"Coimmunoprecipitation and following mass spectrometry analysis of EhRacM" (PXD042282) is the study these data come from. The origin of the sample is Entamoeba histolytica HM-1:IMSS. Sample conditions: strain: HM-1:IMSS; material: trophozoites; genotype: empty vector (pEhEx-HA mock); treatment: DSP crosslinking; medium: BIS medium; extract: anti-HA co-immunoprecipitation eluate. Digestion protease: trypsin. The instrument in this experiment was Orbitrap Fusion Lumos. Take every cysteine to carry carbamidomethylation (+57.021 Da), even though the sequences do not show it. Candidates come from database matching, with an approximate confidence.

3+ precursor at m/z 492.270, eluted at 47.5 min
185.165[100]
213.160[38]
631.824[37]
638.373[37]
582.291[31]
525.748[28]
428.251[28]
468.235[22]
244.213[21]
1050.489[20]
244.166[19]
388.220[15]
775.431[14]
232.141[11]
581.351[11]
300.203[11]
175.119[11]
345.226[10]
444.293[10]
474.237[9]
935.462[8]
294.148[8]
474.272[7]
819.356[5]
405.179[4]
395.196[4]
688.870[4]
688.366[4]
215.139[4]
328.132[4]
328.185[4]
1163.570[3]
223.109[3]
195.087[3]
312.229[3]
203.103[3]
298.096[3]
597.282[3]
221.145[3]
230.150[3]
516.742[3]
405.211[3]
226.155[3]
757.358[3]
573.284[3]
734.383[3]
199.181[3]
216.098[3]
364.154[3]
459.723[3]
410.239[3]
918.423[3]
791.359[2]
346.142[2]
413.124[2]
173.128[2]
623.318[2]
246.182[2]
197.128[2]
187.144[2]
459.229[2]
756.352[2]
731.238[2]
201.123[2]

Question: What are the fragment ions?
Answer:
m/z 175.119: y1+
m/z 185.165: a2+
m/z 195.087: internal HG
m/z 213.160: b2+
m/z 232.141: y2+
m/z 298.096: internal CH
m/z 312.229: b3+
m/z 328.185: internal VID
m/z 345.226: y3+
m/z 388.220: y7++
m/z 413.124: internal DCH
m/z 444.293: y4+
m/z 459.723: y8-NH3++
m/z 468.235: y8++
m/z 516.742: y9-H2O++
m/z 525.748: y9++
m/z 573.284: y10-H2O++
m/z 581.351: y5+
m/z 582.291: y10++
m/z 631.824: y11++
m/z 638.373: y6+
m/z 688.366: y12++
m/z 688.870: y12++ iso1
m/z 775.431: y7+
m/z 935.462: y8+
m/z 1050.489: y9+
m/z 1163.570: y10+

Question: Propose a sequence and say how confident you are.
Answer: VIVIDCHGHVLGR
Est. probability: 99%

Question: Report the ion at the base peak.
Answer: The peak at m/z 185.165 is assigned to a2+, which represents the first 2 residues (VI), charge 1+, minus CO.

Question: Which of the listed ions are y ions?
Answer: y1, y2, y3, y4, y5, y6, y7, y8, y9, y10, y11 and y12.

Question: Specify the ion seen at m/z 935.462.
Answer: The peak at m/z 935.462 is y8+: the last 8 residues (CHGHVLGR), charge 1+.